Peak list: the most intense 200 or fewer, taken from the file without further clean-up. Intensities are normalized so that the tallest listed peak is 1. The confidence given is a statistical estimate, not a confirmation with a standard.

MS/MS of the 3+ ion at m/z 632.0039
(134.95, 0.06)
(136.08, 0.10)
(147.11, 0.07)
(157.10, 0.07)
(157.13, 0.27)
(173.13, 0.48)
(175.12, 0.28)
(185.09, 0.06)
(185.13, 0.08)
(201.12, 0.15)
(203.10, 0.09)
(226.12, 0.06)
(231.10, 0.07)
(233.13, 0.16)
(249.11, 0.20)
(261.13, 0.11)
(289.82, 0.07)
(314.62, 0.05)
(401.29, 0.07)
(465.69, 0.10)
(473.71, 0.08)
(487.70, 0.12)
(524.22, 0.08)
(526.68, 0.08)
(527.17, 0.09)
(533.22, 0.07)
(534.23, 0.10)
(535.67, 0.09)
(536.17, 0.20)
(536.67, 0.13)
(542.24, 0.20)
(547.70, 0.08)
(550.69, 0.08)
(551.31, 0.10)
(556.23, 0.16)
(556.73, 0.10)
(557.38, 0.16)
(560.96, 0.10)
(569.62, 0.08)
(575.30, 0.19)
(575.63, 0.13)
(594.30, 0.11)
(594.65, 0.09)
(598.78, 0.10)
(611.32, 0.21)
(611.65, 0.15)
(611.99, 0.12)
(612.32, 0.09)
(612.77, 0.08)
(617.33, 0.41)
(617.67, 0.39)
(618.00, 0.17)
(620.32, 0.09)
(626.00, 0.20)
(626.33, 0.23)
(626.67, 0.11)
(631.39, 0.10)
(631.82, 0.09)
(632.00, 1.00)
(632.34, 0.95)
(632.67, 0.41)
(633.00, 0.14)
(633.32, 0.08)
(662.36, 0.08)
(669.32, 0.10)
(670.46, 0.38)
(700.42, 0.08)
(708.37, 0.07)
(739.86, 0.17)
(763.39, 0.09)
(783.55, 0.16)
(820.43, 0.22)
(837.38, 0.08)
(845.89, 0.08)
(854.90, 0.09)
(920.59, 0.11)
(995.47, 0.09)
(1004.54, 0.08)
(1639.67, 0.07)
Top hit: LGHNNIGTEHILLGLVR plus a calcium ion in place of two protons (+37.947 Da), site not determined
Match probability: 0.40
Alternative assignments: anything else, 0.60
Precursor neutral mass: 1892.990 Da
Peak annotations: 175.12: y1; 557.38: y5; 670.46: y6; 783.55: y7; 575.30: y15(3+); 487.70: b9(2+); 556.23: b10(2+); 612.77: b11(2+); 669.32: b12(2+); 626.00: precursor-H2O(3+); 632.00: precursor(3+); 556.73: b10(2+) iso1; 575.63: y15(3+) iso1; 626.33: precursor-H2O(3+) iso1; 626.67: precursor-H2O(3+) iso2; 632.34: precursor(3+) iso1; 632.67: precursor(3+) iso2; 633.00: precursor(3+) iso3

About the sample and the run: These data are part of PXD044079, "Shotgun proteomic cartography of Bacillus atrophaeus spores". The sample was taken from Bacillus atrophaeus ATCC 9372. Experimental condition: strain: ATCC 9372; material: spores; extract: SDS-PAGE single band, trypsin digest. The proteins had been digested by trypsin. Instrument | Q Exactive HF.